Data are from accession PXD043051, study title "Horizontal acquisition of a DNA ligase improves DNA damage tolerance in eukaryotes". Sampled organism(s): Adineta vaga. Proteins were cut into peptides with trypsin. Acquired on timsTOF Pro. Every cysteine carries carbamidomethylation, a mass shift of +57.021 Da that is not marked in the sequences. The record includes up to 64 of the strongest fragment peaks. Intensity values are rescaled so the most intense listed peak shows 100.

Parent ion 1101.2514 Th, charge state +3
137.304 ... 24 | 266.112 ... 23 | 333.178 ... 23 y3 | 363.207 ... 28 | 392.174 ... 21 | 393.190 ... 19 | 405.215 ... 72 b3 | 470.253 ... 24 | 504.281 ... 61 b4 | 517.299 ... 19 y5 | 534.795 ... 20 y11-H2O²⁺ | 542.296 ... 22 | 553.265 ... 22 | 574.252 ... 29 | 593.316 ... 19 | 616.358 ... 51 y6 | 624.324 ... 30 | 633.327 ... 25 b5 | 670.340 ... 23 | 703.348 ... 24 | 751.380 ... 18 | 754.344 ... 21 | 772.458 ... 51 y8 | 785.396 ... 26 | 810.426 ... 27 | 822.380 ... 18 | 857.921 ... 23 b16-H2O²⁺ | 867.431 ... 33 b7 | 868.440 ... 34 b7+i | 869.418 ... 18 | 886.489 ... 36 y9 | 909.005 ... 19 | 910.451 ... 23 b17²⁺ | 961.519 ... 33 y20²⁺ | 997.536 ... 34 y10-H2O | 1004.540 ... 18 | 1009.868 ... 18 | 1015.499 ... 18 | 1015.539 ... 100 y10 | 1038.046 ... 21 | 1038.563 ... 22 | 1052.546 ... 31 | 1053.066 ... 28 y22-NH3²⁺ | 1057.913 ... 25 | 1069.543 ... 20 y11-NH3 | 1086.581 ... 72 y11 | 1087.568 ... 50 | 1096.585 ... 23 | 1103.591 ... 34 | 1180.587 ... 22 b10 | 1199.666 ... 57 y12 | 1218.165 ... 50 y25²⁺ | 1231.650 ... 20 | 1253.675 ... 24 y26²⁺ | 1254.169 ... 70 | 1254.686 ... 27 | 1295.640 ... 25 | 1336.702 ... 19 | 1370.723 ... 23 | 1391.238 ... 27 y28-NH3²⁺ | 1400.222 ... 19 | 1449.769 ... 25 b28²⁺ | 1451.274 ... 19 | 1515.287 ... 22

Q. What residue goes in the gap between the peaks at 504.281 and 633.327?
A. gap=129.046; residue=glutamate (E); residue mass=129.043

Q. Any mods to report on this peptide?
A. No reportable modification.

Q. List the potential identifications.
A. LYQVEYALEAISHSGASLGILAENGVVLAGEK
ID confidence: very high